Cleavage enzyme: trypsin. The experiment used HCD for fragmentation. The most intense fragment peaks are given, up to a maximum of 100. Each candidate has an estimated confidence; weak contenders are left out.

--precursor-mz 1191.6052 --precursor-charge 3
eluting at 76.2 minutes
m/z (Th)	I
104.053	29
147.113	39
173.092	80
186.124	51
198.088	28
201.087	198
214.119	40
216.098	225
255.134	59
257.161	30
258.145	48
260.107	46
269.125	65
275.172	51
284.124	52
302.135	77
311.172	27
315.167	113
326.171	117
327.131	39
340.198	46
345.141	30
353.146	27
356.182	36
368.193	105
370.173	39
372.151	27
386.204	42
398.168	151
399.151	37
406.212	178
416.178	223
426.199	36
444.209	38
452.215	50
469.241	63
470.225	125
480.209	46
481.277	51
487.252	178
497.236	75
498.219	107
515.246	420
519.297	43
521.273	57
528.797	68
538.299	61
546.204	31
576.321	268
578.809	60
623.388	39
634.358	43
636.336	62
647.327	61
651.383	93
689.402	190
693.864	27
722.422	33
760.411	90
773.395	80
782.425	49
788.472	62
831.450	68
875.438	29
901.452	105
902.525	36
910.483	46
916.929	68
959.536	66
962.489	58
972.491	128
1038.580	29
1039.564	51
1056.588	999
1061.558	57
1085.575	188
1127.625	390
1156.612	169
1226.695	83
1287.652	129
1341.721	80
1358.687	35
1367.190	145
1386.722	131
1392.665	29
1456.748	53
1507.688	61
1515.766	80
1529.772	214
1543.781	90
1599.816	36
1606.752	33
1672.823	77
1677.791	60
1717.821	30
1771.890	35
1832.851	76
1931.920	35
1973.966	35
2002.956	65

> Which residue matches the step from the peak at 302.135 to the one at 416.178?
That is a gap of 114.043, so it matches asparagine (N) (residue mass 114.043).

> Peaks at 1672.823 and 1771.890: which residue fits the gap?
The gap is 99.067, which matches valine (V), residue mass 99.068.

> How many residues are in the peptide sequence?
34 residues.

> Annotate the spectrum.
ion	m/z
y1 +K	147.113
y2 +Q	275.172
y3 +M	406.212
y4 +I	519.297
y5 +G	576.321
y6 +L	689.402
y7 +V	788.472
y9 +GN	959.536
y10 +P	1056.588
y10++	528.797
y11 +A	1127.625
y12 +V	1226.695
y13 +D	1341.721
y14 +D	1456.748
y15 +S	1543.781
y16 +E	1672.823
y17 +V	1771.890
y19 +AM	1973.966
y26++	1367.190
y29++ +PLD	1529.772
b2 +AE	201.087
b3 +T	302.135
b4 +N	416.178
b5 +V	515.246
b15	1599.816
b17++ +AM	901.452
y2-H2O	257.161
y2-NH3	258.145
y10-NH3	1039.564
y26-NH3++	1358.687
b3-H2O	284.124
b4-H2O	398.168
b4-NH3	399.151
b5-H2O	497.236
b5-NH3	498.219
a2	173.092
a5	487.252
int. NV-CO	186.124
int. TN-H2O	198.088
int. NV	214.119
int. TN	216.098
int. MQ	260.107
int. PGN	269.125
int. NVP	311.172
int. TNV	315.167
int. PLD	326.171
int. DPN	327.131
int. ETN	345.141
int. PGNV	368.193
int. DPNV	426.199
int. ETNV	444.209
int. PGNVL	481.277
int. PGNVLG	538.299
int. PLDPNV	636.336
int. PNVHQA	647.327
imm M	104.053

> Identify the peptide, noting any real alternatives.
#1 AETNVPLDPNVHQAIAMVESDDVAPGNVLGIMQK, 90%

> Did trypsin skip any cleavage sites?
None were missed.

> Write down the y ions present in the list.
y1, y2, y3, y4, y5, y6, y7, y9, y10, y11, y12, y13, y14, y15, y16, y17, y19, y26 and y29.

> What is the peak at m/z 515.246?
m/z 515.246 corresponds to b5, i.e. the first 5 residues (AETNV), charge 1+.